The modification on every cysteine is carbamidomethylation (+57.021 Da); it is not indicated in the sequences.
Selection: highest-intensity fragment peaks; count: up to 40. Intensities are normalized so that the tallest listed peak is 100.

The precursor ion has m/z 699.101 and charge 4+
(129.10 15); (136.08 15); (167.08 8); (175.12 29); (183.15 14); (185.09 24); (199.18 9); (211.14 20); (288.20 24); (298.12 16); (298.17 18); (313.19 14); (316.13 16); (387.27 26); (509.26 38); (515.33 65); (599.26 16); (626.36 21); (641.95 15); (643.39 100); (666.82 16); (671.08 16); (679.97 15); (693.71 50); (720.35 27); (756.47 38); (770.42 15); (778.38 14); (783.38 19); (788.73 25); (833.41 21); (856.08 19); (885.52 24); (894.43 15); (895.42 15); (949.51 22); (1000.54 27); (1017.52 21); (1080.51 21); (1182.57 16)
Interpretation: LPSMPAAEEMHKNVEQDELQQVIR selected as M+1
Certainty: 0.90
Modifications: none
Formula: C118H194N34O40S2
Intensity explained: 54%
Source protein: Protein ITPRID2 (ITPRID2, P28290)
Precursor neutral mass: 2792.375 Da (M+1 peak)
Residues whose order the peaks leave open: L1-P2, P5-Q16
Fragment matches:
ion	m/z
int. PS-18	167.08
y1	175.12
a2	183.15
int. PS	185.09
b2	211.14
y2	288.20
int. PSM-18	298.12
b3	298.17
int. PSM	316.13
y3	387.27
y4	515.33
y5-17	626.36
y5	643.39
y6	756.47
y20^3	788.73
y7	885.52
y8	1000.54
y20^2	1182.57

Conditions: Origin (species): Homo sapiens. The protease used was trypsin. Fragmented by HCD.